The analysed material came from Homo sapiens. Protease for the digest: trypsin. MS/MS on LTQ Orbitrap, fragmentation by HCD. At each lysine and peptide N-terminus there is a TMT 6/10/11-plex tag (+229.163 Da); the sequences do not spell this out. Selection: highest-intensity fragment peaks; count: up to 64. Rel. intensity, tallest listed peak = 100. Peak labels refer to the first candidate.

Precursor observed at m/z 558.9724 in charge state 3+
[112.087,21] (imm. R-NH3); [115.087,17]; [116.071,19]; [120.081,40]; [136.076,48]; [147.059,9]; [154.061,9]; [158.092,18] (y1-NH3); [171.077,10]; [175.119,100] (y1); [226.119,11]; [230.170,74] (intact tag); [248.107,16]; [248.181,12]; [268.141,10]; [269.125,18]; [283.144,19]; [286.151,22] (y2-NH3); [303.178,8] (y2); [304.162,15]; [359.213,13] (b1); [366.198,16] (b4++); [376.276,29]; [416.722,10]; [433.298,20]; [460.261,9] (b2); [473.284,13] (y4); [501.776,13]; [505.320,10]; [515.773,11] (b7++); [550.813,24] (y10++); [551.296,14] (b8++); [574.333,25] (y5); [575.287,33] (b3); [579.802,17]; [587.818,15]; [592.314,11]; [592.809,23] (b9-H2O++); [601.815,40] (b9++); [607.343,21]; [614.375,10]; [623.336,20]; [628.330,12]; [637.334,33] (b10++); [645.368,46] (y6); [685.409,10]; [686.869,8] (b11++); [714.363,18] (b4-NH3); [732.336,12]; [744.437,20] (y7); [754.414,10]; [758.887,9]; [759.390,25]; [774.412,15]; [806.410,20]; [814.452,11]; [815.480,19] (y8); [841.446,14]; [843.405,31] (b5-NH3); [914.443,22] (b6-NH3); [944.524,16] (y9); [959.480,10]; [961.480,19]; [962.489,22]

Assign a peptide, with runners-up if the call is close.
#1 ETDREAVATAVQR, 99%

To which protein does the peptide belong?
Exocyst complex component 3 (EXOC3, O60645), residues 3 to 15.